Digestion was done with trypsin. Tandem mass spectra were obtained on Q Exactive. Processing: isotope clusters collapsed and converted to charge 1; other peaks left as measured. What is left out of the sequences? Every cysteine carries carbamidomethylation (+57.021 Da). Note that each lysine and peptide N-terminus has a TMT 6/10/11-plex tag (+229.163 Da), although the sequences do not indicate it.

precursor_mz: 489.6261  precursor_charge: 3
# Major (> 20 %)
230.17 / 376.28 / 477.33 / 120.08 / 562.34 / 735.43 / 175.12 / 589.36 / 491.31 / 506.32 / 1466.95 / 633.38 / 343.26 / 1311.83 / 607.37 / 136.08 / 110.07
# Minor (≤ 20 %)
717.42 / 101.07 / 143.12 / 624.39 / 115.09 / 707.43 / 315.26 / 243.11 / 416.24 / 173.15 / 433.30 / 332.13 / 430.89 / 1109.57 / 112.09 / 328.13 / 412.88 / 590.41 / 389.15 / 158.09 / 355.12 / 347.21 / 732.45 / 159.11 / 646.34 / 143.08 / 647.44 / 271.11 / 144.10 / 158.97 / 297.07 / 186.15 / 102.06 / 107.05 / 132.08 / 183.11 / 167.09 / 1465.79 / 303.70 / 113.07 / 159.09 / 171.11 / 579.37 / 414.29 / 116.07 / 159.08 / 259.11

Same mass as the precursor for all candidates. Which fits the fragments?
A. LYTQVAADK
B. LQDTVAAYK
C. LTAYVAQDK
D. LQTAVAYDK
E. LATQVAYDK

LYTQVAADK (A). b and y ion matches: 9 for A, 2 for B, 3 for C, 3 for D and 4 for E.

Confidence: 99%
Ions assigned: [(376.28, "y1"), (491.31, "y2"), (562.34, "y3"), (633.38, "y4"), (732.45, "y5"), (343.26, "b1"), (506.32, "b2"), (607.37, "b3"), (735.43, "b4"), (589.36, "b3-H2O"), (717.42, "b4-H2O"), (315.26, "a1"), (579.37, "a3"), (707.43, "a4"), (115.09, "int AA-CO"), (143.08, "int AA"), (143.12, "int VA-CO"), (171.11, "int VA"), (101.07, "immonium Q"), (136.08, "immonium Y"), (230.17, "intact tag")]